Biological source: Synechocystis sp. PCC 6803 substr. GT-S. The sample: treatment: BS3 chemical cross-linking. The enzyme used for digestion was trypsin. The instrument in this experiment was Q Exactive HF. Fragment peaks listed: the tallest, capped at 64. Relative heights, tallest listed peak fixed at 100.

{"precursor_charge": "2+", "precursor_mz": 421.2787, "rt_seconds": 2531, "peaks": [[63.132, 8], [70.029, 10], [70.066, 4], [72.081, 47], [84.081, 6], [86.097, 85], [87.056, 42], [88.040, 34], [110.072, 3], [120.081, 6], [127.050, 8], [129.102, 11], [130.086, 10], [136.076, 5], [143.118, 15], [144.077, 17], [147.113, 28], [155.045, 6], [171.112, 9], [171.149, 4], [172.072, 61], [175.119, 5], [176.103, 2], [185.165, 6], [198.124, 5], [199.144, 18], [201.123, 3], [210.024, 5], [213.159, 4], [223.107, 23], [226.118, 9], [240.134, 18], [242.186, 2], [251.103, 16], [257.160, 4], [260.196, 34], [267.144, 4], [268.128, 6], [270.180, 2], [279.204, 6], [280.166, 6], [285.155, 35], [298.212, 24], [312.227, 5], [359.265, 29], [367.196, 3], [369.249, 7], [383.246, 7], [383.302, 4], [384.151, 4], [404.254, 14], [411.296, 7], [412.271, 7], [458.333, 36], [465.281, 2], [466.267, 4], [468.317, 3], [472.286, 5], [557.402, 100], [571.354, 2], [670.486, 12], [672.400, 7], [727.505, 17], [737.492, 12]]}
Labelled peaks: y(1) (147.11); y(2) (260.20); y(3) (359.27); y(4) (458.33); y(5) (557.40); y(5)²⁺ (279.20); y(6) (670.49); y(7) (727.51); b(2) (172.07); b(3) (285.16); y(1)-H2O (129.10); y(1)-NH3 (130.09); y(2)-H2O (242.19); b(2)-NH3 (155.05); b(3)-H2O (267.14); b(3)-NH3 (268.13); b(4)-NH3 (367.20); b(5)-H2O (465.28); b(5)-NH3 (466.27); a(1) (87.06); a(2) (144.08); a(3) (257.16); precursor-H2O²⁺ (412.27); int GI-CO (143.12); int GI (171.11); int VV-CO (171.15); int IV-CO (185.17); int VV (199.14); int IV (213.16); int GIV (270.18); int VVV (298.21); int IVV (312.23); int GIVV (369.25); int IVVV (411.30); imm(V) (72.08); imm(K-NH3) (84.08); imm(L/I) (86.10)
Proposed sequence: NGIVVVIK
Confidence: 99%
Modified residues: none | Formula: C39H72N10O10 | Error: -0.5 ppm | Matched intensity: 76% | Bond coverage: 7 of 7 | Source protein: Glucose-1-phosphate adenylyltransferase (glgC, P52415) | Residues: 422-429 | Observed mass: 840.543 Da